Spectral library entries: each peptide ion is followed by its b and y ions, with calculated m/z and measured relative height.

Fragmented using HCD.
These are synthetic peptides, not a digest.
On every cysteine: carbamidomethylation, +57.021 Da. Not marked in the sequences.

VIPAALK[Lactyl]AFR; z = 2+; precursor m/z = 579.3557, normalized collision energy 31
175.119=18 <y1>
213.160=16 <b2>
310.213=1 <b3>
322.187=7 <y2>
353.716=3 <y5++>
389.235=2 <y6++>
393.224=14 <y3>
424.753=1 <y7++>
473.279=100 <y8++>
529.821=1 <y9++>
565.371=1 <b6>
593.341=21 <y4>
706.425=19 <y5>
765.487=1 <b7>
777.462=53 <y6>
836.524=1 <b8>
848.499=35 <y7>
945.552=69 <y8>
1058.636=1 <y9>

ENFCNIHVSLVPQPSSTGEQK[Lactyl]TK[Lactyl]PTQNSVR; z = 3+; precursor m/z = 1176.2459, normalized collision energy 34
175.119=12 <y1>
244.093=3 <b2>
274.187=2 <y2>
361.219=6 <y3>
475.262=11 <y4>
603.321=5 <y5>
801.421=100 <y7>
994.998=13 <y17++>
1001.537=26 <y8>
1102.585=29 <y9>
1107.553=9 <y19++>
1302.701=17 <y10>
1430.760=7 <y11>
1431.751=3 <y25++>
1616.824=9 <y13>
1717.871=4 <y14>
1804.904=3 <y15>
1988.988=5 <y17>

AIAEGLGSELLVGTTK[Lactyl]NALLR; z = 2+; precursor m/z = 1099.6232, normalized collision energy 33
175.119=12 <y1>
185.128=10 <b2>
256.166=8 <b3>
288.203=5 <y2>
385.208=2 <b4>
401.287=5 <y3>
442.230=8 <b5>
472.324=3 <y4>
555.314=3 <b6>
586.367=6 <y5>
612.335=2 <b7>
699.367=2 <b8>
786.483=6 <y6>
828.410=6 <b9>
887.531=10 <y7>
941.494=4 <b10>
988.579=11 <y8>
1045.600=100 <y9>
1054.578=2 <b11>
1144.668=58 <y10>
1257.753=40 <y11>
1370.837=28 <y12>
1499.879=15 <y13>
1586.911=14 <y14>
1643.933=41 <y15>
1757.017=4 <y16>
1814.038=9 <y17>
1943.081=1 <y18>

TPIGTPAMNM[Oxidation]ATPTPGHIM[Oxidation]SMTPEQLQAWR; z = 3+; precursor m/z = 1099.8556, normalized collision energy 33
175.119=28 <y1>
199.108=53 <b2>
312.192=25 <b3>
361.198=8 <y2>
369.213=52 <b4>
432.235=18 <y3>
470.261=39 <b5>
560.294=14 <y4>
638.351=4 <b7>
673.378=6 <y5>
769.391=5 <b8>
801.437=21 <y6>
872.419=12 <y14++>
930.479=4 <y7>
949.456=60 <y16++>
999.980=8 <y17++>
1027.532=100 <y8>
1048.506=38 <y18++>
1099.030=6 <y19++>
1128.580=43 <y9>
1134.549=11 <y20++>
1184.544=7 <b23++>
1202.554=7 <b12>
1259.620=19 <y10>
1265.088=6 <y22++>
1299.607=12 <b13>
1330.608=8 <y23++>
1346.652=39 <y11>
1400.655=6 <b14>
1414.653=14 <y25++>
1493.688=28 <y12>
1606.772=14 <y13>
1743.831=5 <y14>
1897.905=10 <y16>

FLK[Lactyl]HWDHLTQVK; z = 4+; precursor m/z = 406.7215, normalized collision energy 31
147.113=100 <y1>
246.181=43 <y2>
261.160=13 <b2>
294.689=3 <y5++>
299.671=11 <b4++>
346.171=17 <b7+++>
363.219=19 <y6++>
374.240=7 <y3>
388.537=1 <y9+++>
420.732=5 <y7++>
455.242=29 <y10+++>
461.276=15 <b3>
475.287=46 <y4>
492.937=10 <y11+++>
513.772=14 <y8++>
518.754=26 <b7++>
575.296=3 <b8++>
582.301=32 <y9++>
588.372=28 <y5>
598.335=3 <b4>
682.359=4 <y10++>
689.849=1 <b10++>
725.430=4 <y6>
739.383=1 <b11++>
784.414=1 <b5>
840.457=6 <y7>
899.441=7 <b6>
1026.537=7 <y8>
1036.500=1 <b7>

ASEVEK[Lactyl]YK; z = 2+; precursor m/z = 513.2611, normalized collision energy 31
147.113=33 <y1>
159.076=61 <b2>
288.119=23 <b3>
310.176=45 <y2>
320.171=1 <y4++>
369.705=5 <y5++>
387.187=7 <b4>
434.227=2 <y6++>
477.743=1 <y7++>
510.292=49 <y3>
639.335=100 <y4>
716.346=1 <b6>
738.403=94 <y5>
867.446=61 <y6>
954.478=28 <y7>

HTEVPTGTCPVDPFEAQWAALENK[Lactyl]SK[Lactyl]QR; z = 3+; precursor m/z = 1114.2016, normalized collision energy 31
175.119=100 <y1>
303.178=21 <y2>
412.201=23 <b8++>
467.225=9 <b4>
503.294=30 <y3>
573.809=31 <y8++>
590.326=61 <y4>
790.442=37 <y5>
1033.527=10 <y7>
1097.997=12 <b20++>
1146.611=34 <y8>
1217.648=28 <y9>
1288.686=14 <y10>

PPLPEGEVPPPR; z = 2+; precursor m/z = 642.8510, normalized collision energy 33
175.119=90 <y1>
195.113=23 <b2>
308.197=12 <b3>
489.256=24 <y9++>
751.410=28 <y7>
880.452=12 <y8>
916.477=27 <b9>
977.505=100 <y9>
1090.589=22 <y10>
1187.642=18 <y11>

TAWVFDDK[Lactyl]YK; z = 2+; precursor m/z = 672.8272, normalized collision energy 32
147.113=8 <y1>
173.092=27 <b2>
310.176=11 <y2>
359.171=40 <b3>
444.211=1 <y6++>
458.240=8 <b4>
493.745=1 <y7++>
510.292=12 <y3>
586.785=1 <y8++>
605.308=1 <b5>
625.319=17 <y4>
740.346=22 <y5>
835.362=1 <b7>
887.415=100 <y6>
986.483=51 <y7>
1172.562=20 <y8>
1198.542=1 <b9>
1243.599=1 <y9>